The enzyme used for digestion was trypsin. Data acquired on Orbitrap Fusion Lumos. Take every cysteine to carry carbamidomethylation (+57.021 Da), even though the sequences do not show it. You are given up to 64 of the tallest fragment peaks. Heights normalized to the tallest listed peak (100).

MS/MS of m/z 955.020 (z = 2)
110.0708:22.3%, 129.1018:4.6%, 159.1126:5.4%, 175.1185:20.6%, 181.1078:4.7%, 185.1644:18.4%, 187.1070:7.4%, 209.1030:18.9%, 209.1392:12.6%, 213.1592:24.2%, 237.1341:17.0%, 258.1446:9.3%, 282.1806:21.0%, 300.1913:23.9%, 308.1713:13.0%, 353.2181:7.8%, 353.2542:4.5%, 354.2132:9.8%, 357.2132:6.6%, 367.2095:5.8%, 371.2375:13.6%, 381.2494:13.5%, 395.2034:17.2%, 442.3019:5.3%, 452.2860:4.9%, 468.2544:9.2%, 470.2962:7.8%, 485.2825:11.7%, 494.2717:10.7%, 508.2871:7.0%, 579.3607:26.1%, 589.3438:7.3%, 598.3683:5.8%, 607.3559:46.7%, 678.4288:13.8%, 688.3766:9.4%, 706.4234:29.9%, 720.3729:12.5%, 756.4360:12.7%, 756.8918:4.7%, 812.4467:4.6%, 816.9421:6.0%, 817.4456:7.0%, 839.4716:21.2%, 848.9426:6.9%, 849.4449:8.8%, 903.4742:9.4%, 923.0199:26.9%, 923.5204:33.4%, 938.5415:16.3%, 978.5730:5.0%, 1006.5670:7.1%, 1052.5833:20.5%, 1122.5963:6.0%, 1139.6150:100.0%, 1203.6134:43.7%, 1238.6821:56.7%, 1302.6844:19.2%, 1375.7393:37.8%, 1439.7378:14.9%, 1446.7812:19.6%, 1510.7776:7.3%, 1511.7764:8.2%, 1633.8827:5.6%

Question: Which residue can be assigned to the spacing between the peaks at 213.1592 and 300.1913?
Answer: The two peaks differ by 87.0321; this matches serine (S), residue mass 87.0320.

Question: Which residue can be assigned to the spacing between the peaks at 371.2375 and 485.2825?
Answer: The gap equals 114.0450 and corresponds to asparagine (N), which has a residue mass of 114.0429.

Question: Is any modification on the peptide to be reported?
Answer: Yes, this peptide carries oxidation on M11.

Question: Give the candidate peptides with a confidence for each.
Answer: LVSVAHVSNVM[Oxidation]GTINPVR
Probability correct: 0.99

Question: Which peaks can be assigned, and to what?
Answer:
- y1+, 175.1185
- y3+, 371.2375
- y4+, 485.2825
- y5+, 598.3683
- y7+, 756.4360
- y8+, 903.4742
- y11+, 1203.6134
- y12+, 1302.6844
- y13+, 1439.7378
- y13++, 720.3729
- y14+, 1510.7776
- y16++, 848.9426
- b2+, 213.1592
- b3+, 300.1913
- b5+, 470.2962
- b6+, 607.3559
- b7+, 706.4234
- b10+, 1006.5670
- y3-NH3+, 354.2132
- y4-NH3+, 468.2544
- y8-CH4SO+, 839.4716
- y9-CH4SO+, 938.5415
- y10-CH4SO+, 1052.5833
- y11-CH4SO+, 1139.6150
- y12-CH4SO+, 1238.6821
- y13-CH4SO+, 1375.7393
- y13-CH4SO++, 688.3766
- y14-CH4SO+, 1446.7812
- y16-CH4SO++, 816.9421
- b3-H2O+, 282.1806
- b4-H2O+, 381.2494
- b5-H2O+, 452.2860
- b6-H2O+, 589.3438
- a2+, 185.1644
- a5+, 442.3019
- a6+, 579.3607
- a7+, 678.4288
- a10+, 978.5730
- prec-CH4SO++, 923.0199
- internal VS-CO, 159.1126
- internal AH-CO, 181.1078
- internal VS, 187.1070
- internal AH, 209.1030
- internal HV-CO, 209.1392
- internal HV, 237.1341
- internal SVA, 258.1446
- internal VAH, 308.1713
- internal VSVA, 357.2132
- internal SVAH, 395.2034
- Imm-H, 110.0708
- y16-CH4SO++ isotope, 817.4456
- y16++ isotope, 849.4449
- prec-CH4SO++ isotope, 923.5204
- y14+ isotope, 1511.7764

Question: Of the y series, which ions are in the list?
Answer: y1, y3, y4, y5, y7, y8, y11, y12, y13, y14 and y16.